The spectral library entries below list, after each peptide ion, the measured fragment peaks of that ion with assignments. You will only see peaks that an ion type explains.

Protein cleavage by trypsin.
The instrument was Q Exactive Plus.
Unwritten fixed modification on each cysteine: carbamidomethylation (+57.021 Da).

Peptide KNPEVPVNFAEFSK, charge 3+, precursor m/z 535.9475
120.081 221 Imm-F
129.102 103 y1-18
147.112 55 y1
169.133 151 int. VP-28
197.129 63 int. VP
227.102 59 int. PE
234.145 76 y2
311.169 104 int. PVN
326.170 132 int. PEV
381.214 146 y3
469.239 137 b4
510.254 179 y4
551.281 230 b5-17
568.308 999 b5
581.292 278 y5
665.365 86 b6
728.358 215 y6
764.431 85 b7
825.378 121 y7-17
842.402 554 y7
878.469 82 b8
941.467 79 y8
1021.498 49 y9-17
1038.520 171 y9
Estimated confidence: firm, 99%

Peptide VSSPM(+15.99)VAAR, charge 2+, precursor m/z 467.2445
104.053 520 Imm-M
159.112 146 a2
169.097 176 b2-18
175.119 446 y1
187.107 153 b2
374.195 180 y7^2
416.261 171 y4
458.233 350 parent-18^2
660.347 999 y6
747.373 177 y7
834.407 166 y8
Estimated confidence: firm, 99%

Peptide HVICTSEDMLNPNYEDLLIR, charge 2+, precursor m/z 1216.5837
175.119 28 y1
209.139 148 a2
237.134 174 b2
332.209 76 b3-18
350.218 55 b3
510.248 31 b4
514.374 74 y4
611.295 25 b5
629.393 13 y5
680.321 19 b6-18
827.371 33 b7
942.397 65 b8
1073.431 60 b9
1132.602 278 y9
1186.522 107 b10
1207.572 110 parent-18^2
1246.643 115 y10
1300.558 102 b11
1359.717 68 y11
1490.755 40 y12
1605.811 44 y13
1734.823 30 y14
1821.861 83 y15
1918.784 23 b16
1922.905 49 y16
2082.942 78 y17
2196.026 324 y18
2432.155 999 parent
Estimated confidence: firm, 99%